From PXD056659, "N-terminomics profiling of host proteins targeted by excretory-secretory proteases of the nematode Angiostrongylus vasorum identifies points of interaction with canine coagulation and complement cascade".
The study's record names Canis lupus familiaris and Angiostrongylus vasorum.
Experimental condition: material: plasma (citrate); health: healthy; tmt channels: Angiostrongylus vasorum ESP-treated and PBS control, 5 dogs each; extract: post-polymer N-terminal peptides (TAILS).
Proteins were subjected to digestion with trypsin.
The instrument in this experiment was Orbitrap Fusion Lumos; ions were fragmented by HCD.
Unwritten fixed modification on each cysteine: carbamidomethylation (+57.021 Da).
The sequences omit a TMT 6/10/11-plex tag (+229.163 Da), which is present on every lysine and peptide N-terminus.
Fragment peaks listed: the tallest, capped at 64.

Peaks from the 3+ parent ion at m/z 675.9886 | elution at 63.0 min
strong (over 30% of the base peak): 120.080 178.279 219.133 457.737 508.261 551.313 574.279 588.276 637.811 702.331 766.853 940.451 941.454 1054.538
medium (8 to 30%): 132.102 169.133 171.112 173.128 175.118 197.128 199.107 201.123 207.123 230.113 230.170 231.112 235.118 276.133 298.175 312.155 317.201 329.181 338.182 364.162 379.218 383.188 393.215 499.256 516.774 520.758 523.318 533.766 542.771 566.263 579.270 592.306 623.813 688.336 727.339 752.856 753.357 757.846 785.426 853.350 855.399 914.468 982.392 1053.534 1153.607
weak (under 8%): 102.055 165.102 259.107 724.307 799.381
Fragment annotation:
132.102 → y(1)
219.133 → y(2)
317.201 → b(1)
551.313 → b(3)
785.426 → b(5)
393.215 → b(5)++
914.468 → b(6)
457.737 → b(6)++
508.261 → b(7)++
588.276 → b(8)++
637.811 → b(9)++
702.331 → b(10)++
766.853 → b(11)++
201.123 → y(2)-H2O
329.181 → y(3)-H2O
499.256 → b(7)-H2O++
579.270 → b(8)-H2O++
757.846 → b(11)-H2O++
523.318 → a(3)
207.123 → internal-PH-CO
235.118 → internal-PH
276.133 → internal-FQ
364.162 → internal-PHE
724.307 → internal-PHETCV
102.055 → Imm-E
120.080 → Imm-F
230.170 → cleaved tag
Candidate: SPHPHETCVEEFQSL - 0.99
Modified residues: only the fixed ones
Theoretical neutral mass: 2024.9465 Da
Share of listed intensity explained: 57%
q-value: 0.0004
Measured neutral mass: 2024.944 Da
Termini: one end was not made by the enzyme
Residues whose order the peaks leave open: P2-H3, P4-H5, F12-Q13